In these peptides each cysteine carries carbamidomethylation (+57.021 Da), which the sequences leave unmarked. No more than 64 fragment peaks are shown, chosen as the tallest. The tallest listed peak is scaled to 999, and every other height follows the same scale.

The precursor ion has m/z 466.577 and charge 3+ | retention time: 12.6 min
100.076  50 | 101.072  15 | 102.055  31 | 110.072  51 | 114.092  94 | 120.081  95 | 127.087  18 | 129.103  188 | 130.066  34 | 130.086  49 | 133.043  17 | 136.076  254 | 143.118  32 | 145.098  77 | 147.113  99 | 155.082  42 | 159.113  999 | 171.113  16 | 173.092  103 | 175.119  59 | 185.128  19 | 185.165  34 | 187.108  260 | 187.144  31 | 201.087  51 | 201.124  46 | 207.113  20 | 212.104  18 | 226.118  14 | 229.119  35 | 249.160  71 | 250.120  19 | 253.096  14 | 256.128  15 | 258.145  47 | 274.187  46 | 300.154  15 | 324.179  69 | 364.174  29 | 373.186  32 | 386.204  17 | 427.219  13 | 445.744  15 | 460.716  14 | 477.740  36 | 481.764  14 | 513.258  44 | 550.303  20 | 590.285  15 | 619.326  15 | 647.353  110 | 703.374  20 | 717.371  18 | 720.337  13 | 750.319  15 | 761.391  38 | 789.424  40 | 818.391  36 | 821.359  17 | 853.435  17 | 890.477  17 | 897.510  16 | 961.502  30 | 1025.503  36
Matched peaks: 159.11 a2, 187.11 b2, 129.10 y1-18, 173.09 internal AT, 147.11 y1, 145.10 internal AT-28, 130.09 y1-17, 258.15 internal SVA, 513.26 y9^2+, 155.08 internal AT-18, 789.42 y7-64, 477.74 y8^2+, 1025.50 y9, 143.12 internal VA-28, 890.48 y8-64, 386.20 internal TGLN, 853.44 y7, 171.11 internal VA, 619.33 y5-64, 445.74 y8-64^2+, 256.13 b3-18, 427.22 y7^2+
Possible sequences:
#1 SVSVATGLNM(ox)M(ox)KK: 0.90
Modified residues: oxidation on M10 and oxidation on M11 | Elemental formula: C57H104N16O20S2 | Matched intensity: 57% | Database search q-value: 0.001 | Precursor neutral mass: 1396.709 Da | Residues the ladder does not order: S1-V2, S3-V4, G7-K12

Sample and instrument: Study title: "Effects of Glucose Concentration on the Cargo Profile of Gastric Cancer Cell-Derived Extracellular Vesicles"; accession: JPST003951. The sample material stems from Mus musculus. Experimental condition: strain: GAN-KP gastric cancer cells; material: extracellular vesicles from conditioned medium. Protease for the digest: trypsin. Spectrometer: Q Exactive.